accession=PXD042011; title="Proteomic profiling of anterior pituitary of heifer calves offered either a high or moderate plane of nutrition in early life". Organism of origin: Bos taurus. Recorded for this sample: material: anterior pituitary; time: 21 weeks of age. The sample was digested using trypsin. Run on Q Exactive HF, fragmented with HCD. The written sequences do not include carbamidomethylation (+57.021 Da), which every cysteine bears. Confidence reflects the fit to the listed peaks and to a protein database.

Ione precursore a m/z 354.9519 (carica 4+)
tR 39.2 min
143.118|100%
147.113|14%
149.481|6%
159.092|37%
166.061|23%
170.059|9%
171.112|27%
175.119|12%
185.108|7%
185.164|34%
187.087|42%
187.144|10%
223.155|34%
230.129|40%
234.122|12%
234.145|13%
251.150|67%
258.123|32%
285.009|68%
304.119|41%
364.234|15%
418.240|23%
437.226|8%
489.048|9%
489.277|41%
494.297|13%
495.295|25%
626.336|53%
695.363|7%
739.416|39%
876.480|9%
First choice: AVAWIHIHAGSVR
Chance of being right: 99%
PTMs: none
Chemical formula: C65H101N21O15
Calculated monoisotopic mass: 1415.7786 Da
Mass error: -0.1 ppm
Explained intensity: 62%
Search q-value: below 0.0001
From protein: von Willebrand factor A domain-containing protein 5A (VWA5A, F1N0E6)
Organism: Bos taurus
Order not fixed by the main ion series: A1-V2, A3-I5, G10-V12
Annotation:
ion	m/z
a2	143.12
imm(W)	159.09
b2	171.11
y1	175.12
internal IH-CO	223.16
internal AW-CO	230.13
internal IH	251.15
internal AW	258.12
internal IHI	364.23
y4	418.24
internal WIH	437.23
y5	489.28
y6	626.34
y7	739.42
y8	876.48